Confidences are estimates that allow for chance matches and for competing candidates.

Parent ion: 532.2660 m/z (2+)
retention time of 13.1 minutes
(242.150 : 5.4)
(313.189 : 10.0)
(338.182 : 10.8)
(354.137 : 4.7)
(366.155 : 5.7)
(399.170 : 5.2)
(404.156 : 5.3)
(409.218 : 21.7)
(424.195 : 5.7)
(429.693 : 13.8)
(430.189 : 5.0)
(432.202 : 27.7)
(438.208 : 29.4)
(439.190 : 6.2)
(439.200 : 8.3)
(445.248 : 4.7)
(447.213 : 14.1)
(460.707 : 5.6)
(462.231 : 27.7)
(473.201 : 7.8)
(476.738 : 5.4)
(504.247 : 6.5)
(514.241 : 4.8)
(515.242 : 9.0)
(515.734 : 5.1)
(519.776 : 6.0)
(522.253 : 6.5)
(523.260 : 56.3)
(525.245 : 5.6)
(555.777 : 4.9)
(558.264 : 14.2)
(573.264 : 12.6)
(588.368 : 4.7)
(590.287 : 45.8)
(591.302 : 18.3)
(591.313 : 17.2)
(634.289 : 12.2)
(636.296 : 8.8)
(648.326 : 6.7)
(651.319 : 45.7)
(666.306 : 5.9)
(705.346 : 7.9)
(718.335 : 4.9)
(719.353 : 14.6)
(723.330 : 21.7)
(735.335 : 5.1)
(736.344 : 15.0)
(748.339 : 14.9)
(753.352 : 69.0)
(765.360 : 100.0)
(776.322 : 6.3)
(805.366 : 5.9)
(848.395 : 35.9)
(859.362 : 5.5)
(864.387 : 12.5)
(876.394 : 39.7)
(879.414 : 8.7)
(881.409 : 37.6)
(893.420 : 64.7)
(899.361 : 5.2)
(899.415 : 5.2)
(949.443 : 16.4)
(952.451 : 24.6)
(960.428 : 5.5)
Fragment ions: 338.182 y_2; 409.218 y_3; 523.260 y_4; 651.319 y_5; 765.360 y_6; 893.420 y_7; 447.213 y_7 2+; 634.289 y_5-NH3; 748.339 y_6-NH3; 876.394 y_7-NH3
Suggested sequence: GLQNQNAYR [99%]
Molecular formula: C44H70N16O15
Monoisotopic mass: 1062.5207 Da
Explained intensity: 36%
Bonds covered: 6 of 8
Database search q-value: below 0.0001
Measured neutral mass: 1062.517 Da
Order not fixed by the main ion series: G1-L2, Y8-R9

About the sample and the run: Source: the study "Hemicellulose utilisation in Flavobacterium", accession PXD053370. Taxon: Flavobacterium sp. F52. Conditions of this sample: material: whole cells; medium: minimal A medium with glucose. The protease here was trypsin. Recorded on Orbitrap Fusion.